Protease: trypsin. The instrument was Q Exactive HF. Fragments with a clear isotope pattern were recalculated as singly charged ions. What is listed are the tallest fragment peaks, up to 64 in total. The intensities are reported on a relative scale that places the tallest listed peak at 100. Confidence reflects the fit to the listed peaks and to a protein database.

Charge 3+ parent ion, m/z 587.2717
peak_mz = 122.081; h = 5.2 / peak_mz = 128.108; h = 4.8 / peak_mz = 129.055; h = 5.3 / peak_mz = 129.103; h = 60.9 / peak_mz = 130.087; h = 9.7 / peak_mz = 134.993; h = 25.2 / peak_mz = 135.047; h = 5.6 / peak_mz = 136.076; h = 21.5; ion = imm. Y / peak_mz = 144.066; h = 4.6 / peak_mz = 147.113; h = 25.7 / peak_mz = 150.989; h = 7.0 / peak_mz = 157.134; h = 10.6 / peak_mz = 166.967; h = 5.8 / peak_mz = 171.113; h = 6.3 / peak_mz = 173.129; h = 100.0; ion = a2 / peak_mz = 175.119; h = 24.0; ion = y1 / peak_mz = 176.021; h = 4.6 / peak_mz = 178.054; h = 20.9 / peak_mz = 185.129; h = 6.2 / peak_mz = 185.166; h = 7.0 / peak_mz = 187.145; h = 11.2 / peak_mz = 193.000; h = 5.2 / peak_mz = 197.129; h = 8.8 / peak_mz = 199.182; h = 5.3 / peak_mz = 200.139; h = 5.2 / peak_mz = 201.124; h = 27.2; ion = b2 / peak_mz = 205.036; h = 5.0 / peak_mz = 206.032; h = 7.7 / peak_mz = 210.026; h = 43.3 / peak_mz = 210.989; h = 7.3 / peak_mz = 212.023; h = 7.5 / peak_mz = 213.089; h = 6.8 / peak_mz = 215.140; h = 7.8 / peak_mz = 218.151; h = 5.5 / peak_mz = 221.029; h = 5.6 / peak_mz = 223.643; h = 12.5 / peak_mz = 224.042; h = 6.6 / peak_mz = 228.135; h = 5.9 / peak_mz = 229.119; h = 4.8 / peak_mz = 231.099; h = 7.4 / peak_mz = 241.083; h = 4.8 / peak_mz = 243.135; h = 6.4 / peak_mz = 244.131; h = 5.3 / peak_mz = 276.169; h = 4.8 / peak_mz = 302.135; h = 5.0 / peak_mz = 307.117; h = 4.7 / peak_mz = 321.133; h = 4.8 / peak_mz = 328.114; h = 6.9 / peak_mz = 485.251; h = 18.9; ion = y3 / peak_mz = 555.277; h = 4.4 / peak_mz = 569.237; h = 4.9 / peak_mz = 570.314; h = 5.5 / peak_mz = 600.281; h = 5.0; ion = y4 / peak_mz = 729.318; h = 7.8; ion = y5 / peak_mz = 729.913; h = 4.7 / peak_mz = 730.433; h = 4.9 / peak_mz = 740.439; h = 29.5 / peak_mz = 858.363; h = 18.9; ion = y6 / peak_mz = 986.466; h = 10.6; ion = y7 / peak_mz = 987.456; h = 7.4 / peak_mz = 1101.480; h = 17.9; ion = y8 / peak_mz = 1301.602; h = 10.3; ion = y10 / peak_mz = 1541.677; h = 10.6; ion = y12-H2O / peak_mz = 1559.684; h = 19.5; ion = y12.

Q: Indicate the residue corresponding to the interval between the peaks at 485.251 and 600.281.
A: The observed gap, 115.030, agrees with the residue mass of aspartate (D), 115.027.

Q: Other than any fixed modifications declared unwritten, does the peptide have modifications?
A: None.

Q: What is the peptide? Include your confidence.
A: TVEESLDKEEDYFR
Reliability: 0.99

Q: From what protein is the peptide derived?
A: Dynamin-related protein DNM1 (DNM1, P54861, Saccharomyces cerevisiae), residues 286 to 299.